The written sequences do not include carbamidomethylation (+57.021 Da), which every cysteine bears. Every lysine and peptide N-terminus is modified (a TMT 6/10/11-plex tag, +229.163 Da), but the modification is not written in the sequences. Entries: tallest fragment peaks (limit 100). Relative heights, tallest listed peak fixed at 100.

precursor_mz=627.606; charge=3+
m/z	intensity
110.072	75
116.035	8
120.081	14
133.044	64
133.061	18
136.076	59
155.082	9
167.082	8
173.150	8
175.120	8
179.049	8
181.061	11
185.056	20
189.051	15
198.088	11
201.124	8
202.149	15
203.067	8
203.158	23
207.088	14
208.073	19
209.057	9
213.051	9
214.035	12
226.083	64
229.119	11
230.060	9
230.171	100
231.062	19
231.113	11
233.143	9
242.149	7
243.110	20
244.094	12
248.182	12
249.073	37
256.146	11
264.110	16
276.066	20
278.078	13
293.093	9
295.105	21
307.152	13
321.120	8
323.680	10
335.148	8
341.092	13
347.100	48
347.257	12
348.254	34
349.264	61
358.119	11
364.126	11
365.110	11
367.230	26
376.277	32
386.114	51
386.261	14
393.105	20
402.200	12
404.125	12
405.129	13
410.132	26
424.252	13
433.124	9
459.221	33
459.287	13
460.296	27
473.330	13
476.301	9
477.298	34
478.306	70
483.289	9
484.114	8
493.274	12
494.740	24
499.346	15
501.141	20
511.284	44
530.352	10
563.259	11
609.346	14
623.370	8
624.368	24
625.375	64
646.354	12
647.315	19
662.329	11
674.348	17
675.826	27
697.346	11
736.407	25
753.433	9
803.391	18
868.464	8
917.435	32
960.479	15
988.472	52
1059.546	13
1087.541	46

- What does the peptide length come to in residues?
  The peptide is 15 residues long.

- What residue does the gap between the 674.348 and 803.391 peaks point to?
  Observed difference: 129.043. Matching residue: glutamate (E). Residue mass: 129.043.

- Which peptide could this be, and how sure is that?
  HGSYENAVHS[Phospho]GALDD
P(correct): 99%

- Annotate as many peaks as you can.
  immonium H 110.07, y1-H2O 116.04, immonium Y 136.08, intact tag 230.17, y2-H2O 231.06, int(GAL) 242.15, y2 249.07, b3++ 256.15, b1 367.23, b5++ 402.20, b2 424.25, int(HS[Phospho]GA) 433.12, b6++ 459.22, a3 483.29, b3-H2O 493.27, b7++ 494.74, b3 511.28, a4 646.35, b10-H3PO4++ 647.32, b4 674.35, b11-H3PO4++ 675.83, b5 803.39, b6 917.44, a7 960.48, b7 988.47, a8 1059.55, b8 1087.54